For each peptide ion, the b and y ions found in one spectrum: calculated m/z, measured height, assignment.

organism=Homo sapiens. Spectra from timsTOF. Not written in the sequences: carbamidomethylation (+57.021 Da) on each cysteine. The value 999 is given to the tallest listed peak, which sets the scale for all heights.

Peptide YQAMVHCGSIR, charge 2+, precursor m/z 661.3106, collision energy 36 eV
1030.492,808 <y9>
959.455,477 <y8>
828.414,763 <y7>
730.334,341 <b6>
729.346,999 <y6>
593.275,206 <b5>
592.287,924 <y5>
494.207,422 <b4>
432.257,351 <y4>
375.235,346 <y3>
363.166,578 <b3>
292.129,833 <b2>

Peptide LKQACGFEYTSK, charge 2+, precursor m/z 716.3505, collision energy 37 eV
1190.515,416 <y10>
1097.508,345 <b9>
1062.456,999 <y9>
991.419,416 <y8>
934.445,535 <b8>
831.388,369 <y7>
805.403,547 <b7>
774.367,666 <y6>
658.334,119 <b6>
627.298,773 <y5>
498.256,856 <y4>
441.282,666 <b4>
370.245,630 <b3>
335.193,690 <y3>
242.186,714 <b2>

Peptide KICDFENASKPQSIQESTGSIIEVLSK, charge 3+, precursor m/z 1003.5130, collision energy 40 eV
1282.121,576 <b23^2+>
945.562,130 <y9>
908.489,999 <y17^2+>
795.933,673 <y15^2+>
793.355,901 <b6>
753.356,98 <b13^2+>
752.417,119 <y14^2+>
709.840,500 <b12^2+>
688.424,586 <y6>
575.340,130 <y5>
517.244,293 <b4>
347.229,988 <y3>

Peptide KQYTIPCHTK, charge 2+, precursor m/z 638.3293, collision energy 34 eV
1147.557,208 <y9>
1019.498,305 <y8>
856.435,324 <y7>
755.387,279 <y6>
642.303,999 <y5>
634.356,460 <b5>
521.272,539 <b4>
385.219,454 <y3>
248.160,428 <y2>

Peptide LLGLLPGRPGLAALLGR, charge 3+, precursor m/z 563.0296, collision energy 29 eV
787.499,999 <y16^2+>
770.488,543 <y8>
730.957,587 <y15^2+>
645.904,999 <y13^2+>
600.383,798 <y6>
589.362,727 <y12^2+>
529.346,526 <y5>
512.325,727 <y10^2+>
227.175,639 <b2>

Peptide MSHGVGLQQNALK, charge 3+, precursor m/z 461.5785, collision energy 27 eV
701.394,865 <y6>
682.334,939 <b7>
573.336,835 <y5>
569.250,626 <b6>
512.229,999 <b5>
445.277,865 <y4>

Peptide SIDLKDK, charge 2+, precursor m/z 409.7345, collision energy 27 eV
731.430,95 <y6>
672.356,111 <b6>
618.346,999 <y5>
557.329,95 <b5>
503.319,254 <y4>
390.235,274 <y3>
316.150,148 <b3>
262.140,185 <y2>

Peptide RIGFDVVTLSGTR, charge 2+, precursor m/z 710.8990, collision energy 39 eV
1246.679,283 <b12>
1151.605,480 <y11>
1001.578,999 <b9>
888.494,453 <b8>
832.489,907 <y8>
787.446,592 <b7>
733.420,197 <y7>
688.378,394 <b6>
634.352,315 <y6>
589.309,289 <b5>
533.304,434 <y5>
474.282,348 <b4>
420.220,605 <y4>

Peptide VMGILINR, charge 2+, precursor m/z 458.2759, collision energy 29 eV
816.476,612 <y7>
685.436,999 <y6>
628.414,345 <y5>
515.330,260 <y4>
514.306,244 <b5>
402.246,294 <y3>
288.138,101 <b3>

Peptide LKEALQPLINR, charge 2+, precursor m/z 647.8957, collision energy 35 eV
1181.700,154 <y10>
1053.605,387 <y9>
1006.630,211 <b9>
924.562,224 <y8>
893.545,180 <b8>
853.525,172 <y7>
740.441,625 <y6>
683.409,290 <b6>
612.383,999 <y5>
555.350,224 <b5>
515.330,334 <y4>
442.266,572 <b4>
402.246,722 <y3>
371.229,436 <b3>
242.186,330 <b2>